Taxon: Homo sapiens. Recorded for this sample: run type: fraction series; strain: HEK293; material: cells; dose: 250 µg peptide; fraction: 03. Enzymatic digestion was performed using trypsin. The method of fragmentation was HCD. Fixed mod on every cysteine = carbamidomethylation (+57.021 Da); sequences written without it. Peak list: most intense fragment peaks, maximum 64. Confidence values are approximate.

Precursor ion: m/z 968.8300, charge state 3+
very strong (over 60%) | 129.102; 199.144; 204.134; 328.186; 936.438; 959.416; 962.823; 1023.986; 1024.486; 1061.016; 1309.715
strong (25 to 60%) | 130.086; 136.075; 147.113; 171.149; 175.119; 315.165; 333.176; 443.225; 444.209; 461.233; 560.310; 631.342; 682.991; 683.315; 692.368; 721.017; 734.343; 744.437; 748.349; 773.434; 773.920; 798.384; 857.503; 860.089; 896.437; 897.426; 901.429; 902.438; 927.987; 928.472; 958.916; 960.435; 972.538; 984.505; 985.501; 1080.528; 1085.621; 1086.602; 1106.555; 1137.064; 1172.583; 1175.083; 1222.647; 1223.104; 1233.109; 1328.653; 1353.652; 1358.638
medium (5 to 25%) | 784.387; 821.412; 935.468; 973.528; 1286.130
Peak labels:
m/z 129.10: y1-H2O
m/z 130.09: y1-NH3
m/z 147.11: y1
m/z 171.15: a2
m/z 199.14: b2
m/z 204.13: y2
m/z 315.17: y3-H2O
m/z 328.19: b3
m/z 333.18: y3
m/z 443.23: y4-H2O
m/z 444.21: y4-NH3
m/z 461.23: y4
m/z 560.31: y5
m/z 631.34: y6
m/z 692.37: b6
m/z 744.44: y7
m/z 748.35: b13++
m/z 773.43: y14++
m/z 821.41: b7
m/z 857.50: y8
m/z 901.43: b16-NH3++
m/z 927.99: y17++
m/z 935.47: y25+++
m/z 936.44: b8
m/z 962.82: p-NH3+++
m/z 972.54: y9
m/z 984.51: y18++
m/z 1023.99: b18++
m/z 1024.49: b18++ 13C
m/z 1080.53: b19++
m/z 1085.62: y10
m/z 1106.56: b10
m/z 1137.06: b20++
m/z 1172.58: b21++
m/z 1175.08: y21++
m/z 1223.10: y22-H2O++
m/z 1286.13: b23++
m/z 1309.72: y12
m/z 1358.64: b12
Putative peptide: VVEINHEDLGHDHVSHLDILAVQEGK as its M+1 isotope (probable)
Mods: none; Intensity explained: 67%; Bond coverage: 22 of 25; Protein match: Zinc transporter ZIP10 (SLC39A10, Q9ULF5)